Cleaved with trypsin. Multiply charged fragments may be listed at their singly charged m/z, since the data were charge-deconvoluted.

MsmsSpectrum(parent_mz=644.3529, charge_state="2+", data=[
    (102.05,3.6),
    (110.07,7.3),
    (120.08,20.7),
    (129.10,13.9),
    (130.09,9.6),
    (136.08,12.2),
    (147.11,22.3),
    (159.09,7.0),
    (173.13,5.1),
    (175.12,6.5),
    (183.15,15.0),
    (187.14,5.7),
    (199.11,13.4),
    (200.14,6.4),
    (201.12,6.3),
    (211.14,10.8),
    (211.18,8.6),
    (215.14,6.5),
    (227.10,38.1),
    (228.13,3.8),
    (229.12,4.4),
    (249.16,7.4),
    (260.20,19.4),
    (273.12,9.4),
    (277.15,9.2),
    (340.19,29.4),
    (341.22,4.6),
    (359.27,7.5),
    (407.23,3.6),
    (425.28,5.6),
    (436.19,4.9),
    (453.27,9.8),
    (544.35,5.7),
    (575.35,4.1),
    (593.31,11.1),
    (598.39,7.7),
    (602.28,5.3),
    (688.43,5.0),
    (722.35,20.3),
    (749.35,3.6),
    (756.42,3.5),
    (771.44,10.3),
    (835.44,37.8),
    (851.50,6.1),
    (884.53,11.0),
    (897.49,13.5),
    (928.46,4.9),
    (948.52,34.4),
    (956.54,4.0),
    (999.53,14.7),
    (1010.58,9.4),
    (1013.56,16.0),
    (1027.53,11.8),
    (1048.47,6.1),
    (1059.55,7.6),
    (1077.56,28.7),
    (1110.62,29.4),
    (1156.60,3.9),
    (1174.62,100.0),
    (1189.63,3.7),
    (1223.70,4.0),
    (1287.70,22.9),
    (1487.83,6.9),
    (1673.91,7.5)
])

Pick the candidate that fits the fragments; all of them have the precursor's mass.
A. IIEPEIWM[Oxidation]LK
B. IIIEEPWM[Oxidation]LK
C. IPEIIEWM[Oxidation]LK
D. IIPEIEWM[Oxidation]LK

C - IPEIIEWM[Oxidation]LK. For the b and y ions, the match counts are 7 for A, 5 for B, 12 for C and 8 for D.

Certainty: confident, 99%
Marked peaks: E immonium at 102.05 | y1-H2O at 129.10 | y1-NH3 at 130.09 | y1 at 147.11 | W immonium at 159.09 | a2 at 183.15 | internal PE-CO at 199.11 | b2 at 211.14 | internal PE at 227.10 | y2 at 260.20 | b3 at 340.19 | y3 at 407.23 | a4 at 425.28 | b4 at 453.27 | y4 at 593.31 | y5 at 722.35 | y6-CH4SO at 771.44 | y6 at 835.44 | y7-CH4SO at 884.53 | y7 at 948.52 | y8-CH4SO at 1013.56 | y8-H2O at 1059.55 | y8 at 1077.56 | y9-CH4SO at 1110.62 | y9-H2O at 1156.60 | y9 at 1174.62 | parent at 1287.70